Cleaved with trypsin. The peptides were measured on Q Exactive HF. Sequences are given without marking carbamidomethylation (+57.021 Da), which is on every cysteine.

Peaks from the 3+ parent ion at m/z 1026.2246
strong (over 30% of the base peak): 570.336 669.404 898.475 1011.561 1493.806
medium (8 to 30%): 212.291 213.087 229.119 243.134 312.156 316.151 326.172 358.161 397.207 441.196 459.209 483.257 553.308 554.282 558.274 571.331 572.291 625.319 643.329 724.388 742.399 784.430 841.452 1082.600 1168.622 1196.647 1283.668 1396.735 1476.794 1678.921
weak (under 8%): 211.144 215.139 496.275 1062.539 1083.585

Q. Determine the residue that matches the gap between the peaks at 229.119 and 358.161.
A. The gap amounts to 129.042; the matching residue is glutamate (E) at residue mass 129.043.

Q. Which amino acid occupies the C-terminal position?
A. That is arginine (R).

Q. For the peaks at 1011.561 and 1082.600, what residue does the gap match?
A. Delta = 71.039; match: alanine (A) (residue mass 71.037).

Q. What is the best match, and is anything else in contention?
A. DIETLAVLESLDVGKPISNALGGDVPNAIR [0.99]

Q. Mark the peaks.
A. internal-PI at 211.144; internal-TL at 215.139; b2 at 229.119; internal-IE at 243.134; internal-DVP at 312.156; internal-SLD at 316.151; b3 at 358.161; b4-H2O at 441.196; b4 at 459.209; internal-PISNA at 483.257; y5-NH3 at 553.308; b5-H2O at 554.282; y5 at 570.336; b5 at 572.291; b6-H2O at 625.319; b6 at 643.329; y6 at 669.404; b7-H2O at 724.388; b7 at 742.399; y7 at 784.430; y8 at 841.452; y9 at 898.475; y10 at 1011.561; y11 at 1082.600; y12 at 1196.647; y13 at 1283.668; y15-NH3 at 1476.794; y15 at 1493.806; y17 at 1678.921

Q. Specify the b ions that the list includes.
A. b2, b3, b4, b5, b6 and b7.

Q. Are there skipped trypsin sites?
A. Zero missed sites.

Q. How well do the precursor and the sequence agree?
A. The error is +2.2 ppm, given a calculated m/z of 1026.2223.